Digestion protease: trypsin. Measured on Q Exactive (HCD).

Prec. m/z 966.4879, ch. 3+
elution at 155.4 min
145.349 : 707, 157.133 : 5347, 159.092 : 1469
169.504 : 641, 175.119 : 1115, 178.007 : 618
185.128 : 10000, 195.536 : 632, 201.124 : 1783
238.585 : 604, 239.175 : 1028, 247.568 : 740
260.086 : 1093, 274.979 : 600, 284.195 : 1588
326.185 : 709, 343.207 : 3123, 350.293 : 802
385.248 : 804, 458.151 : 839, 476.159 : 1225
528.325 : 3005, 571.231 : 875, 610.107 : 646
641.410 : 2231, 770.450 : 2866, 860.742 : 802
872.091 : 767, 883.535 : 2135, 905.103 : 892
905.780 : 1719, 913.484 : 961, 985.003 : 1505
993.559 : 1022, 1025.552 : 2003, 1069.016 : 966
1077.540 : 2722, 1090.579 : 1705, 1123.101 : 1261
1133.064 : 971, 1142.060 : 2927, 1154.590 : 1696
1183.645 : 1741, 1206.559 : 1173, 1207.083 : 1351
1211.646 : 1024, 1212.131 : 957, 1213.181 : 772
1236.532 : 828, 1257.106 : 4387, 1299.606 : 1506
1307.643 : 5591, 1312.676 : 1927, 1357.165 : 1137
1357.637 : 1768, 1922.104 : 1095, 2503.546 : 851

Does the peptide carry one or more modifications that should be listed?
No, there is none to report.

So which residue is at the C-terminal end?
Residue: arginine (R).

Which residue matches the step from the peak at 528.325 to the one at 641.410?
The gap comes to 113.085. The residue that fits is leucine or isoleucine (L/I), residue mass 113.084.

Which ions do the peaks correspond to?
175.119  y1
343.207  y3
528.325  y5
641.410  y6
770.450  y7
883.535  y8
1183.645  y10
985.003  y17++
1077.540  y19++
1142.060  y20++
1257.106  y22++
1307.643  y23++
872.091  y23+++
1357.165  y24++
185.128  b2
284.195  b3
385.248  b4
326.185  y3-NH3
1069.016  y19-NH3++
1133.064  y20-H2O++
157.133  a2
201.124  VT internal
159.092  Imm-W

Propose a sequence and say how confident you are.
1. ALVTTEEGQGSHDFIENWLEIGKPAR (confident, 99%)